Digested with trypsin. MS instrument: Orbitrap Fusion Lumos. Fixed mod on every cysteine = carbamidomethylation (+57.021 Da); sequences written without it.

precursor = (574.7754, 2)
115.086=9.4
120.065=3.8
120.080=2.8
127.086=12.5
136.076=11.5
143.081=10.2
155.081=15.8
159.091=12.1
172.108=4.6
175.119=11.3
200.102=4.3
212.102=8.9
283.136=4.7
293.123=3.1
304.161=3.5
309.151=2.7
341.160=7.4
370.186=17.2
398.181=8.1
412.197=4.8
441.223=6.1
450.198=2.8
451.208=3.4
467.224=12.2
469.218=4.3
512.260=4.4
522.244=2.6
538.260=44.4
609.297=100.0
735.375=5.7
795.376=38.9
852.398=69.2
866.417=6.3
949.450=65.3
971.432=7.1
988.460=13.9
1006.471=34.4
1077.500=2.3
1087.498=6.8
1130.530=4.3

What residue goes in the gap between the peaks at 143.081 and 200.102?
Spacing 57.021 -> glycine (G), residue mass 57.021.

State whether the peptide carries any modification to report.
No modification to report.

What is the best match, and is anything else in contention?
AAGPGWAAYER
Assignment confidence: almost certain, 99%

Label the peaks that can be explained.
a2 at 115.086, internal GP-CO at 127.086, immonium Y at 136.076, b2 at 143.081, internal GP at 155.081, immonium W at 159.091, a3 at 172.108, y1 at 175.119, b3 at 200.102, internal GPG at 212.102, y2 at 304.161, internal PGW at 341.160, internal GPGW at 398.181, internal PGWA at 412.197, y3-NH3 at 450.198, y3 at 467.224, b6-H2O at 522.244, y4 at 538.260, y5 at 609.297, y6 at 795.376, y7 at 852.398, y8 at 949.450, y9-H2O at 988.460, y9 at 1006.471, y10 at 1077.500

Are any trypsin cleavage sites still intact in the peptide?
Count: 0.

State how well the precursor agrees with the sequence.
Referenced to the computed m/z of 574.7778, the error is -4.2 ppm.